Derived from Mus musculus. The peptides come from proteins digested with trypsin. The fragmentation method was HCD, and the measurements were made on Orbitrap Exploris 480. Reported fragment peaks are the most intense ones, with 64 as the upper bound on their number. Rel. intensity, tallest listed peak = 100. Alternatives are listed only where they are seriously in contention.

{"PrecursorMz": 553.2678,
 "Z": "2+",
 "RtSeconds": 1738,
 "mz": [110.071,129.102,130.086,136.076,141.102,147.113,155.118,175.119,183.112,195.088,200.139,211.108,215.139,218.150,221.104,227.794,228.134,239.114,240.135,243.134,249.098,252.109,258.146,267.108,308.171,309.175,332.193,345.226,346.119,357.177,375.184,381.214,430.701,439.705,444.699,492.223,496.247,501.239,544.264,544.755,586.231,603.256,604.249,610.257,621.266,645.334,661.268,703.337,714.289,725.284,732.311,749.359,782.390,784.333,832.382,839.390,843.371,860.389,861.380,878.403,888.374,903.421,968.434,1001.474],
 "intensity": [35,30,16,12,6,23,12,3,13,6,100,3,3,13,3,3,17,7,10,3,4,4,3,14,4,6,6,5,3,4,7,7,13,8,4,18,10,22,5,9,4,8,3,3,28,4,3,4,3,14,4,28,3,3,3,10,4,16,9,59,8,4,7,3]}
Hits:
* NIEKEC(cam)NAK, probability 99%
PTMs: carbamidomethylation on C6; Chemical formula: C44H76N14O17S; Theoretical neutral mass: 1104.5234 Da; Intensity explained: 64%; Bonds covered: 8 of 8; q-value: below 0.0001; Measured neutral mass: 1104.521 Da; Order not shown by the fragments: none
Peak identities: 147.113: y1; 218.150: y2; 332.193: y3; 492.223: y4; 621.266: y5; 749.359: y6; 375.184: y6++; 878.403: y7; 439.705: y7++; 496.247: y8++; 228.134: b2; 357.177: b3; 444.699: b7++; 129.102: y1-H2O; 130.086: y1-NH3; 603.256: y5-H2O; 860.389: y7-H2O; 861.380: y7-NH3; 430.701: y7-H2O++; 211.108: b2-NH3; 200.139: a2; 544.264: p-H2O++; 544.755: p-NH3++; 215.139: IE-CO internal; 240.135: EK-H2O internal; 243.134: IE internal; 258.146: EK internal; 346.119: C(cam)NA internal
Looks chimeric with: HESQQDYAK [z=2] - 267.108: b2; 381.214: y3; 610.257: b5; 725.284: b6; 839.390: y7; 968.434: y8